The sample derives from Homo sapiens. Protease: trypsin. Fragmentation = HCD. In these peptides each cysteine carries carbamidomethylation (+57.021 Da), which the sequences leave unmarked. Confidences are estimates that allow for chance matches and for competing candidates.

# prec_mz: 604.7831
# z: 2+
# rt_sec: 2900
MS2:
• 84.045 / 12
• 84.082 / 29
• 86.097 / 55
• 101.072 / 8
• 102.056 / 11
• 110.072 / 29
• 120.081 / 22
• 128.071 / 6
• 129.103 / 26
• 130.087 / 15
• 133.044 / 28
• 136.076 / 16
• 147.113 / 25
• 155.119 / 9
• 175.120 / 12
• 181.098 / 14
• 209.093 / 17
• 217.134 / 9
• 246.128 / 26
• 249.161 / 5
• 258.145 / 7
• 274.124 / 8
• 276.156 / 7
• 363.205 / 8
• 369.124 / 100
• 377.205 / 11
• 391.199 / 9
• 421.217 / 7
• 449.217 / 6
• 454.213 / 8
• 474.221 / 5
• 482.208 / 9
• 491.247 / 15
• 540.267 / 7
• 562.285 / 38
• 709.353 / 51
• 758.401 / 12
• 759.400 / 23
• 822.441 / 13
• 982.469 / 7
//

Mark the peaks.
147.113 -> y1 +K, 276.156 -> y2 +E, 377.205 -> y3 +T, 491.247 -> y4 +N, 562.285 -> y5 +A, 709.353 -> y6 +F, 822.441 -> y7 +L, 982.469 -> y8 +C, 540.267 -> y9^2 +P, 129.103 -> y1-18, 130.087 -> y1-17, 258.145 -> y2-18, 474.221 -> y4-17, 209.093 -> b2-18, 369.124 -> b3-18, 482.208 -> b4-18, 102.056 -> a1, 246.128 -> int CL-28, 274.124 -> int CL, 84.045 -> Imm-E-18, 84.082 -> Imm-K-17, 86.097 -> Imm-L/I, 120.081 -> Imm-F, 133.044 -> Imm-C(cam)

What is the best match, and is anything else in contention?
1) EPCLFANTEK (secure)

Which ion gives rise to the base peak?
m/z 369.124: b3-18, the first 3 residues (EPC), charge 1+ after loss of water.